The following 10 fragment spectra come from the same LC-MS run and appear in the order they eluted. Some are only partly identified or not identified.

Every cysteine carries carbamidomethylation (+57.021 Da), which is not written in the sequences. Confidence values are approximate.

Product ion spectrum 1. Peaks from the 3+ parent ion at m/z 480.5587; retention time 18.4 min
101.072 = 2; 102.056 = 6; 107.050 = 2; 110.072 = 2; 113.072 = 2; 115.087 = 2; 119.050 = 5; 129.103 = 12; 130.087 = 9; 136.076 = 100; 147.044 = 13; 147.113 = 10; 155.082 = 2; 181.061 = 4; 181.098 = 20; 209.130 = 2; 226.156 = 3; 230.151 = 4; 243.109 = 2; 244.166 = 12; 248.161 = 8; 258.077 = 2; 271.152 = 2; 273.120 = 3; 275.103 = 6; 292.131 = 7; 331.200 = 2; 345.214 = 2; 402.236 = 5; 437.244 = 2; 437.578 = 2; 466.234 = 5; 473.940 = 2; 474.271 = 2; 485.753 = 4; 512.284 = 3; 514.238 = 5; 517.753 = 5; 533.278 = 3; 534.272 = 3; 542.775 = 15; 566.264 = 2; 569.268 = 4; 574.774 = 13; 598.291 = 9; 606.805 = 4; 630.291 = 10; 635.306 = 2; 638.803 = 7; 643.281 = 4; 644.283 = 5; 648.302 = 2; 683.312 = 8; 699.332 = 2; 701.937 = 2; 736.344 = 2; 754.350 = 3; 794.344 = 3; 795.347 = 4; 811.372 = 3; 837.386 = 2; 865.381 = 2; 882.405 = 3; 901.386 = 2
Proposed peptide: YQNPREADAM[+15.9949]TK
Assignment confidence: very high
Calculated mass: 1438.6511 Da
Precursor error: +2.2 ppm
Matched intensity: 62%
Protein's organism: Sparus aurata
Precursor neutral mass: 1438.654 Da
Fragment matches:
101.072 = 2 [Imm-Q]; 102.056 = 6 [Imm-E]; 107.050 = 2 [?]; 110.072 = 2 [?]; 113.072 = 2 [?]; 115.087 = 2 [?]; 119.050 = 5 [?]; 129.103 = 12 [y1-18]; 130.087 = 9 [y1-17]; 136.076 = 100 [Imm-Y]; 147.044 = 13 [?]; 147.113 = 10 [y1]; 155.082 = 2 [?]; 181.061 = 4 [?]; 181.098 = 20 [?]; 209.130 = 2 [?]; 226.156 = 3 [?]; 230.151 = 4 [y2-18]; 243.109 = 2 [internal-QN]; 244.166 = 12 [?]; 248.161 = 8 [y2]; 258.077 = 2 [?]; 271.152 = 2 [?]; 273.120 = 3 [?]; 275.103 = 6 [b2-17]; 292.131 = 7 [b2]; 331.200 = 2 [y3-64]; 345.214 = 2 [?]; 402.236 = 5 [y4-64]; 437.244 = 2 [?]; 437.578 = 2 [?]; 466.234 = 5 [y4]; 473.940 = 2 [?]; 474.271 = 2 [?]; 485.753 = 4 [y9-64^2]; 512.284 = 3 [?]; 514.238 = 5 [b9-18^2]; 517.753 = 5 [y9^2]; 533.278 = 3 [?]; 534.272 = 3 [?]; 542.775 = 15 [y10-64^2]; 566.264 = 2 [y10-17^2]; 569.268 = 4 [internal-PREAD]; 574.774 = 13 [y10^2]; 598.291 = 9 [?]; 606.805 = 4 [y11-64^2]; 630.291 = 10 [y11-17^2]; 635.306 = 2 [?]; 638.803 = 7 [y11^2]; 643.281 = 4 [?]; 644.283 = 5 [?]; 648.302 = 2 [?]; 683.312 = 8 [?]; 699.332 = 2 [?]; 701.937 = 2 [?]; 736.344 = 2 [?]; 754.350 = 3 [?]; 794.344 = 3 [?]; 795.347 = 4 [?]; 811.372 = 3 [?]; 837.386 = 2 [?]; 865.381 = 2 [?]; 882.405 = 3 [?]; 901.386 = 2 [?]

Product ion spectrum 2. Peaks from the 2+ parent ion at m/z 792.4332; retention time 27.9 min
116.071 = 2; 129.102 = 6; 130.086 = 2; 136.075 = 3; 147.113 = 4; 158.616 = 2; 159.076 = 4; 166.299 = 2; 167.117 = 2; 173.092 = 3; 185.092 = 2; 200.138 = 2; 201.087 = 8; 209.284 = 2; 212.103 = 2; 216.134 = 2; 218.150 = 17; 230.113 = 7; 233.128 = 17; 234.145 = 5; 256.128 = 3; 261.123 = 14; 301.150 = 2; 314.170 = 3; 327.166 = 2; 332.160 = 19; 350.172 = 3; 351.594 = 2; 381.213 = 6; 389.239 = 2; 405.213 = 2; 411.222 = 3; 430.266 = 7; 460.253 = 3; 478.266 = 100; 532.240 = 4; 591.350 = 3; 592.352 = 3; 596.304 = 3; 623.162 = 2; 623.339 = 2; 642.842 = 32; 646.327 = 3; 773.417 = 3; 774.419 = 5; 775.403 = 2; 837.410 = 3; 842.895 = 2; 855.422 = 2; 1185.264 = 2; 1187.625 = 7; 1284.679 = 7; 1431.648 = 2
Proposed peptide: unassigned
Precursor neutral mass: 1582.852 Da

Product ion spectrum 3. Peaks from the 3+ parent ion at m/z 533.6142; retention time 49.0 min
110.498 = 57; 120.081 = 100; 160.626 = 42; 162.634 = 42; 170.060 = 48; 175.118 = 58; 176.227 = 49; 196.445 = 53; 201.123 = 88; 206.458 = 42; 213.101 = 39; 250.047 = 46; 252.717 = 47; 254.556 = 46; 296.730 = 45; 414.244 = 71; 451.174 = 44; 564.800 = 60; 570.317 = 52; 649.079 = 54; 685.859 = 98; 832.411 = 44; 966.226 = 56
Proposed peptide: not identified
Precursor neutral mass: 1597.821 Da

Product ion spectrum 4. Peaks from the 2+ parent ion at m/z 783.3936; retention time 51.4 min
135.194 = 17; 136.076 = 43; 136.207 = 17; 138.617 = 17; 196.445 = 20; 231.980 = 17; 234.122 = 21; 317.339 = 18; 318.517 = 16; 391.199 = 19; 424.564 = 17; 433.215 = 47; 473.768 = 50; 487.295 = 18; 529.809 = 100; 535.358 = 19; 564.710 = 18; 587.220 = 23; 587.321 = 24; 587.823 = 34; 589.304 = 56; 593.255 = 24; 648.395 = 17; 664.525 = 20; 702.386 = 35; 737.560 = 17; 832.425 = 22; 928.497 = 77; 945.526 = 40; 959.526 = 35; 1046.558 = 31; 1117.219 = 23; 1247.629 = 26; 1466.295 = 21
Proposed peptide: not identified
Precursor neutral mass: 1564.773 Da

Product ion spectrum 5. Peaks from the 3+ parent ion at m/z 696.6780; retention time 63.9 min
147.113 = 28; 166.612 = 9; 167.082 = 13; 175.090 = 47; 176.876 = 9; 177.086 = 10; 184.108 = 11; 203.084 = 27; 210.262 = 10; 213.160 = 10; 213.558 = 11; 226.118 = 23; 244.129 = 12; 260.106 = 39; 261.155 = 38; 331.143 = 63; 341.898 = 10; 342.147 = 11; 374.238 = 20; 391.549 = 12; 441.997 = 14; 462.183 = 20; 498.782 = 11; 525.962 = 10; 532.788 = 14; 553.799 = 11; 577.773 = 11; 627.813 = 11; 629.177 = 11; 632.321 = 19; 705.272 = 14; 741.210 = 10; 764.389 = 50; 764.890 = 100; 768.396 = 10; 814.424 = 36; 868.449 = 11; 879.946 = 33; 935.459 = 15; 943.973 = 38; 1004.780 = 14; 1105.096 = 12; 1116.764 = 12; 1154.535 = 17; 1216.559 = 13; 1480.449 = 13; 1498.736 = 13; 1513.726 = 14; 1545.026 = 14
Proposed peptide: AMQMVPQRDSALQEELNK
Assignment confidence: high
Calculated mass: 2087.0140 Da
Precursor error: -0.9 ppm
Matched intensity: 33%
Protein's organism: Sparus aurata
Precursor neutral mass: 2087.012 Da
Fragment matches:
147.113 = 28 [y1]; 166.612 = 9 [?]; 167.082 = 13 [?]; 175.090 = 47 [a2]; 176.876 = 9 [?]; 177.086 = 10 [?]; 184.108 = 11 [?]; 203.084 = 27 [b2]; 210.262 = 10 [?]; 213.160 = 10 [?]; 213.558 = 11 [?]; 226.118 = 23 [?]; 244.129 = 12 [y2-17]; 260.106 = 39 [?]; 261.155 = 38 [y2]; 331.143 = 63 [b3]; 341.898 = 10 [?]; 342.147 = 11 [?]; 374.238 = 20 [y3]; 391.549 = 12 [?]; 441.997 = 14 [?]; 462.183 = 20 [b4]; 498.782 = 11 [?]; 525.962 = 10 [?]; 532.788 = 14 [?]; 553.799 = 11 [?]; 577.773 = 11 [?]; 627.813 = 11 [?]; 629.177 = 11 [?]; 632.321 = 19 [y5]; 705.272 = 14 [?]; 741.210 = 10 [?]; 764.389 = 50 [y13^2]; 764.890 = 100 [?]; 768.396 = 10 [?]; 814.424 = 36 [?]; 868.449 = 11 [?]; 879.946 = 33 [?]; 935.459 = 15 [?]; 943.973 = 38 [?]; 1004.780 = 14 [?]; 1105.096 = 12 [?]; 1116.764 = 12 [?]; 1154.535 = 17 [?]; 1216.559 = 13 [?]; 1480.449 = 13 [?]; 1498.736 = 13 [?]; 1513.726 = 14 [?]; 1545.026 = 14 [?]

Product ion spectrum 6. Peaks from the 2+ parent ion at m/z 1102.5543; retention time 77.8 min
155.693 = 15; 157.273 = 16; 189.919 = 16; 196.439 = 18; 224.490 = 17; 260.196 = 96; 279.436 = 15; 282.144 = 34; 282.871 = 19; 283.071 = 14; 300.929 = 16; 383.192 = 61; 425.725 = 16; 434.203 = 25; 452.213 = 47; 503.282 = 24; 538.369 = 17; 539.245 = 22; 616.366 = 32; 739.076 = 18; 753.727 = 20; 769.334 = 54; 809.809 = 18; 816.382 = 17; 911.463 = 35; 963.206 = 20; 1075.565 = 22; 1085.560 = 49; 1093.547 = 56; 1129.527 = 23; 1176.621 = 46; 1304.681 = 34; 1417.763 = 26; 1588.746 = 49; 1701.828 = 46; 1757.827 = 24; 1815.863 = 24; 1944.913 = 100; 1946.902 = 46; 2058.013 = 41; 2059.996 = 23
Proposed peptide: [-17.0265]-QVATSSETLQTSRSEINELK
Assignment confidence: very high
Calculated mass: 2203.0968 Da
Precursor error: -1.3 ppm
Matched intensity: 67%
Protein's organism: Sparus aurata
Precursor neutral mass: 2203.094 Da
Fragment matches:
155.693 = 15 [?]; 157.273 = 16 [?]; 189.919 = 16 [?]; 196.439 = 18 [?]; 224.490 = 17 [?]; 260.196 = 96 [y2]; 279.436 = 15 [?]; 282.144 = 34 [b3]; 282.871 = 19 [?]; 283.071 = 14 [?]; 300.929 = 16 [?]; 383.192 = 61 [b4]; 425.725 = 16 [?]; 434.203 = 25 [?]; 452.213 = 47 [b5-18]; 503.282 = 24 [y4]; 538.369 = 17 [?]; 539.245 = 22 [b6-18]; 616.366 = 32 [y5]; 739.076 = 18 [?]; 753.727 = 20 [?]; 769.334 = 54 [b8-18]; 809.809 = 18 [?]; 816.382 = 17 [?]; 911.463 = 35 [y16^2]; 963.206 = 20 [?]; 1075.565 = 22 [y9]; 1085.560 = 49 [?]; 1093.547 = 56 [parent-18^2]; 1129.527 = 23 [b11]; 1176.621 = 46 [y10]; 1304.681 = 34 [y11]; 1417.763 = 26 [y12]; 1588.746 = 49 [b15]; 1701.828 = 46 [b16]; 1757.827 = 24 [?]; 1815.863 = 24 [b17]; 1944.913 = 100 [b18]; 1946.902 = 46 [?]; 2058.013 = 41 [b19]; 2059.996 = 23 [?]

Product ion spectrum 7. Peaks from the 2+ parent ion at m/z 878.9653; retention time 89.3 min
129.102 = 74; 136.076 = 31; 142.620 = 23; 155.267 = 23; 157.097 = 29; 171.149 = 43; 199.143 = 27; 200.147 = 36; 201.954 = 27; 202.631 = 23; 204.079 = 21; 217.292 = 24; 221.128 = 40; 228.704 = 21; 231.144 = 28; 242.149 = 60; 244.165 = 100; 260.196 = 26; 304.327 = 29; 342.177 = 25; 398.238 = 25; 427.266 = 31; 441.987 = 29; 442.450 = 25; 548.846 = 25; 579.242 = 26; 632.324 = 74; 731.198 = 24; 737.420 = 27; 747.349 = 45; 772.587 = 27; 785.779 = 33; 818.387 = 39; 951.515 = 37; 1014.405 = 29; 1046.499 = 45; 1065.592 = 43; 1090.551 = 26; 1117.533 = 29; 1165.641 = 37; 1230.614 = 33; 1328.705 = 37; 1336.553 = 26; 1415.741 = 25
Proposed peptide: no reliable match
Precursor neutral mass: 1755.916 Da

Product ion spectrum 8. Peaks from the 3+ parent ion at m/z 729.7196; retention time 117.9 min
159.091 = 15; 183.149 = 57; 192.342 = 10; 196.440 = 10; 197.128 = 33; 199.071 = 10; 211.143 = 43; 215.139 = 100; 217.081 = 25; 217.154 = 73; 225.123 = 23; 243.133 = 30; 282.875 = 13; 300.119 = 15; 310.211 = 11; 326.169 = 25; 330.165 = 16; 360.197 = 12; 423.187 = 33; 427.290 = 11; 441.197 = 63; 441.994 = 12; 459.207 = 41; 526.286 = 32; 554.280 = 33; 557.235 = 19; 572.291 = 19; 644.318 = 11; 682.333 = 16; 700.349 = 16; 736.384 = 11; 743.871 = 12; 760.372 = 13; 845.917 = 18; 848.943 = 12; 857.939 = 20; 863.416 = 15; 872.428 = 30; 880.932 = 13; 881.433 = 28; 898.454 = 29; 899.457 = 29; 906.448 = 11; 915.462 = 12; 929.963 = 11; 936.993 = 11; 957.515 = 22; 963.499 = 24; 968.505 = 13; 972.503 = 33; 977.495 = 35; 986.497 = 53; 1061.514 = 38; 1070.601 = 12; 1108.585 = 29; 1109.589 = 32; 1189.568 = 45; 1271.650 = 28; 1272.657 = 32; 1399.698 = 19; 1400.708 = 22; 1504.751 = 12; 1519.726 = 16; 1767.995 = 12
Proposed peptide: ELTDIQYGRKPSDWAPLVV
Assignment confidence: high
Calculated mass: 2186.1372 Da
Precursor error: -0.1 ppm
Matched intensity: 37%
Protein's organism: Sparus aurata
Precursor neutral mass: 2186.137 Da
Fragment matches:
159.091 = 15 [Imm-W]; 183.149 = 57 [?]; 192.342 = 10 [?]; 196.440 = 10 [?]; 197.128 = 33 [?]; 199.071 = 10 [?]; 211.143 = 43 [?]; 215.139 = 100 [a2]; 217.081 = 25 [?]; 217.154 = 73 [y2]; 225.123 = 23 [b2-18]; 243.133 = 30 [b2]; 282.875 = 13 [?]; 300.119 = 15 [internal-PSD]; 310.211 = 11 [internal-PLV]; 326.169 = 25 [b3-18]; 330.165 = 16 [internal-LTD]; 360.197 = 12 [?]; 423.187 = 33 [?]; 427.290 = 11 [y4]; 441.197 = 63 [b4-18]; 441.994 = 12 [?]; 459.207 = 41 [b4]; 526.286 = 32 [?]; 554.280 = 33 [b5-18]; 557.235 = 19 [internal-PSDWA]; 572.291 = 19 [b5]; 644.318 = 11 [?]; 682.333 = 16 [b6-18]; 700.349 = 16 [b6]; 736.384 = 11 [?]; 743.871 = 12 [?]; 760.372 = 13 [?]; 845.917 = 18 [?]; 848.943 = 12 [?]; 857.939 = 20 [?]; 863.416 = 15 [b7]; 872.428 = 30 [?]; 880.932 = 13 [b15^2]; 881.433 = 28 [?]; 898.454 = 29 [?]; 899.457 = 29 [?]; 906.448 = 11 [?]; 915.462 = 12 [?]; 929.963 = 11 [?]; 936.993 = 11 [?]; 957.515 = 22 [?]; 963.499 = 24 [?]; 968.505 = 13 [?]; 972.503 = 33 [?]; 977.495 = 35 [b17-17^2]; 986.497 = 53 [?]; 1061.514 = 38 [?]; 1070.601 = 12 [?]; 1108.585 = 29 [?]; 1109.589 = 32 [?]; 1189.568 = 45 [?]; 1271.650 = 28 [?]; 1272.657 = 32 [?]; 1399.698 = 19 [?]; 1400.708 = 22 [?]; 1504.751 = 12 [?]; 1519.726 = 16 [?]; 1767.995 = 12 [?]

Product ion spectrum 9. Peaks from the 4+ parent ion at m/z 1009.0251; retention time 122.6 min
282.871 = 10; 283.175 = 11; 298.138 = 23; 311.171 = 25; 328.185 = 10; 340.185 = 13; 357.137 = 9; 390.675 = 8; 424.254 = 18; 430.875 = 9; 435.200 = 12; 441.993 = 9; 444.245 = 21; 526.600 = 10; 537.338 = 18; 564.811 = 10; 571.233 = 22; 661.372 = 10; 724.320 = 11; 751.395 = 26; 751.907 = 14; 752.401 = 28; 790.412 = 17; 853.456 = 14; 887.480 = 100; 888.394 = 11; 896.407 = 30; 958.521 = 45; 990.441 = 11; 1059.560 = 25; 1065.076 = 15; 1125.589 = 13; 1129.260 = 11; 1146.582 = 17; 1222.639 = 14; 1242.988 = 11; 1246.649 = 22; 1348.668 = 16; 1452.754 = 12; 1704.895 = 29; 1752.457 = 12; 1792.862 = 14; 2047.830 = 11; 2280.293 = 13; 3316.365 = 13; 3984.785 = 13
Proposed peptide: GTAIQIRGPNVNTEGPVPNVILPEAASDYTAPEINSSIK
Assignment confidence: low
Precursor neutral mass: 4032.071 Da
Fragment matches:
282.871 = 10 [?]; 283.175 = 11 [?]; 298.138 = 23 [internal-PEA]; 311.171 = 25 [internal-PNV]; 328.185 = 10 [?]; 340.185 = 13 [internal-LPE]; 357.137 = 9 [?]; 390.675 = 8 [?]; 424.254 = 18 [internal-PNVI]; 430.875 = 9 [?]; 435.200 = 12 [?]; 441.993 = 9 [?]; 444.245 = 21 [y8^2]; 526.600 = 10 [?]; 537.338 = 18 [internal-PNVIL]; 564.811 = 10 [?]; 571.233 = 22 [internal-PEAASD]; 661.372 = 10 [?]; 724.320 = 11 [?]; 751.395 = 26 [?]; 751.907 = 14 [?]; 752.401 = 28 [?]; 790.412 = 17 [?]; 853.456 = 14 [?]; 887.480 = 100 [y8]; 888.394 = 11 [?]; 896.407 = 30 [?]; 958.521 = 45 [y9]; 990.441 = 11 [?]; 1059.560 = 25 [y10]; 1065.076 = 15 [?]; 1125.589 = 13 [?]; 1129.260 = 11 [?]; 1146.582 = 17 [?]; 1222.639 = 14 [y11]; 1242.988 = 11 [?]; 1246.649 = 22 [?]; 1348.668 = 16 [?]; 1452.754 = 12 [?]; 1704.895 = 29 [b17]; 1752.457 = 12 [?]; 1792.862 = 14 [y17]; 2047.830 = 11 [?]; 2280.293 = 13 [?]; 3316.365 = 13 [?]; 3984.785 = 13 [?]

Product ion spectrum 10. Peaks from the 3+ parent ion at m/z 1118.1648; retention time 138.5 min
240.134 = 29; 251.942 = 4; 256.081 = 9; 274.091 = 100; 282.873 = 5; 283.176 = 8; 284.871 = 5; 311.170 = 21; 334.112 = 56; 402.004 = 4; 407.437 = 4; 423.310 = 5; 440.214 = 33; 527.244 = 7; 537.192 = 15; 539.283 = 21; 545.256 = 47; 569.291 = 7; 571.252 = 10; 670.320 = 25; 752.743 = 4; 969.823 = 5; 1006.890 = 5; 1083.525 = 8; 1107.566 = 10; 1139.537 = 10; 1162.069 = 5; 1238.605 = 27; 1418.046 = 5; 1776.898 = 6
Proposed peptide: none found
Precursor neutral mass: 3351.473 Da

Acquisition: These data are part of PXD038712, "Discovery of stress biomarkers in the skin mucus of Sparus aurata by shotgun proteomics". The sample under study is from Sparus aurata. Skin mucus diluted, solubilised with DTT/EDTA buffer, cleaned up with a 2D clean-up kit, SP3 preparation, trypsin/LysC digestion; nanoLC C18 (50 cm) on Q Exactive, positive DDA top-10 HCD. Conditions of this sample: material: skin mucus; treatment: hypoxia. The proteins underwent trypsin digestion. The mass spectrometer used for acquisition was Q Exactive.